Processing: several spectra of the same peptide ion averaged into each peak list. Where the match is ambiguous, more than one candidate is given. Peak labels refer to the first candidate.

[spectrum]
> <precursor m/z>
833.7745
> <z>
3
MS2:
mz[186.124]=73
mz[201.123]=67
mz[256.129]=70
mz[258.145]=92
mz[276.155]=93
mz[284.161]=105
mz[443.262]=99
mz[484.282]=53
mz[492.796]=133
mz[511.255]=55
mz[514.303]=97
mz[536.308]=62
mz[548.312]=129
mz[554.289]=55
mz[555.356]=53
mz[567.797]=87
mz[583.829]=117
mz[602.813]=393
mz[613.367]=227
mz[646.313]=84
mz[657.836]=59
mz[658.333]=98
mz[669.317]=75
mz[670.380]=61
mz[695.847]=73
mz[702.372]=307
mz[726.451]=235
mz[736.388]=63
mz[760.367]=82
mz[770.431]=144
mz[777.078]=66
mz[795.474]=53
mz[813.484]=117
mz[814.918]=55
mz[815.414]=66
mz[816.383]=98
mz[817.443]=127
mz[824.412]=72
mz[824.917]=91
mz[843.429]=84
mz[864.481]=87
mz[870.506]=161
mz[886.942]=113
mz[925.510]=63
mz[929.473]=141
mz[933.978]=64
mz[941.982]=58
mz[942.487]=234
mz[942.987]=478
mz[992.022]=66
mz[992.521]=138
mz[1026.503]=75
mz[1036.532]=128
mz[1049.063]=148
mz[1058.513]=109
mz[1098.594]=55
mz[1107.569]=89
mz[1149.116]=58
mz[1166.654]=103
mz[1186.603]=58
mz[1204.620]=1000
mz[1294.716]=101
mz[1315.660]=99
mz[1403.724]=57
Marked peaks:
b5^2	258.145
y2	276.155
y4	536.308
y10^2	554.289
y11^2	602.813
y12-H2O^2	657.836
y12-NH3^2	658.333
y6	736.388
y22^3	777.078
y15^2	814.918
y15^2+i	815.414
y16^2	843.429
y7	864.481
y17^2	886.942
y9	1036.532
y10	1107.569
y11-H2O	1186.603
y11	1204.620
y12-NH3	1315.660
y13	1403.724
Putative peptide: VAASK[+58.0055]VLSGPQAQPAGDKAEFIEK
Certainty: very high
Chemical formula: C110H179N29O37; From protein: 6-phosphogluconate dehydrogenase, decarboxylating (gnd, P00350); Residues: 297-320; Organism: Escherichia coli

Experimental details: Sample species: Escherichia coli. These are HCD spectra.